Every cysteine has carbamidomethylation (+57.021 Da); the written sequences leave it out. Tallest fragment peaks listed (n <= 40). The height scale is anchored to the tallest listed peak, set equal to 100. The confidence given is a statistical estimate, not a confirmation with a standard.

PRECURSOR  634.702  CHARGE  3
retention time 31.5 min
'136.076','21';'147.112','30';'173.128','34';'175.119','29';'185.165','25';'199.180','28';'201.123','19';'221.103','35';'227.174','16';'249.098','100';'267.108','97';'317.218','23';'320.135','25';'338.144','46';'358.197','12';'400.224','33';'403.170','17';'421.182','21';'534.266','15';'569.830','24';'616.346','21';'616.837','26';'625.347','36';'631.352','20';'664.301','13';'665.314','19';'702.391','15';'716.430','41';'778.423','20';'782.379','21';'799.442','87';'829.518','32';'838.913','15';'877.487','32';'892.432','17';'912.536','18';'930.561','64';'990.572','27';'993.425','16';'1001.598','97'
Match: IVQTAHQVILPASQIQR
Certainty: 90%
Alternatives: none found
Modified residues: none
Elemental formula: C84H144N26O24
Explained intensity: 22%
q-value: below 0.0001
Protein: Rab GDP dissociation inhibitor (QR46_0740, A0A132NYQ0)
Precursor neutral mass: 1901.084 Da
Residues the ladder does not order: I1-Q7, S13-Q16
Peak annotations: 175.119: y1, 185.165: a2, 400.224: y7++, 631.352: y5, 702.391: y6, 778.423: b7, 799.442: y7, 877.487: b8, 990.572: b9
Further peaks fit a co-eluting peptide: EHATLANTLGIK (2+), giving 147.112: y1, 267.108: b2, 317.218: y3, 338.144: b3, 716.430: y7, 829.518: y8, 930.561: y9, 1001.598: y10

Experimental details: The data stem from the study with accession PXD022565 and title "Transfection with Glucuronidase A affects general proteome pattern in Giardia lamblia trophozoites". Material from Giardia duodenalis assemblage B was analysed. Recorded for this sample: strain: WBC6; material: trophozoites; genotype: wild type (untransfected); medium: modified TYI-S-33. The protease used was trypsin. Which instrument and fragmentation? Q Exactive HF and HCD.